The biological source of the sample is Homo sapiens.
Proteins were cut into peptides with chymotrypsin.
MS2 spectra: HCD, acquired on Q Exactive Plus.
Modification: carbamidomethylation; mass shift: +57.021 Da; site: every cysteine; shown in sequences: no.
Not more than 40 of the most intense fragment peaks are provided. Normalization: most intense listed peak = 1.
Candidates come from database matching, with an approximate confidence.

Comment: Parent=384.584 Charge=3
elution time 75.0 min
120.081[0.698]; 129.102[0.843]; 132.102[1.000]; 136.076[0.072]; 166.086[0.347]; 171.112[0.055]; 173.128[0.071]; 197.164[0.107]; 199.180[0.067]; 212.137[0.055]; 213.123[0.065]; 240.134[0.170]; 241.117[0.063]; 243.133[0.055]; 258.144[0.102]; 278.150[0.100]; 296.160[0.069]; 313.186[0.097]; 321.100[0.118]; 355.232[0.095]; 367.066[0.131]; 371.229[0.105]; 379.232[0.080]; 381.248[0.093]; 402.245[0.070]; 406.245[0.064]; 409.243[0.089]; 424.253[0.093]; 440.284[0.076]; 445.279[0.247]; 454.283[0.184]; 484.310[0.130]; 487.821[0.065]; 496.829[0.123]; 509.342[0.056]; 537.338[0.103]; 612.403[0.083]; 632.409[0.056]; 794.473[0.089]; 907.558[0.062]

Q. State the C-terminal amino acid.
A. Leucine or isoleucine (L/I)

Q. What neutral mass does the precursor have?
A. In daltons, 1150.730, from (m/z − 1.00728) × 3.

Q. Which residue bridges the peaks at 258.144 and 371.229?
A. Peak-to-peak difference 113.085; matches leucine or isoleucine (L/I), residue mass 113.084.

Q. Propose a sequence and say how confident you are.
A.
1. KELIKPPTIL, very high

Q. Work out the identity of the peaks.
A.
132.10: y1
258.14: b2
371.23: b3
484.31: b4
612.40: b5
355.23: b6^2
907.56: b8
454.28: b8^2
240.13: b2-H2O
241.12: b2-NH3
445.28: b8-H2O^2
278.15: int. PPT-H2O
296.16: int. PPT
409.24: int. PPTI
424.25: int. KPPT

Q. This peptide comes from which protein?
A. AP-3 complex subunit mu-1 (AP3M1, Q9Y2T2), residues 131 to 140 (shared; other genes: 1).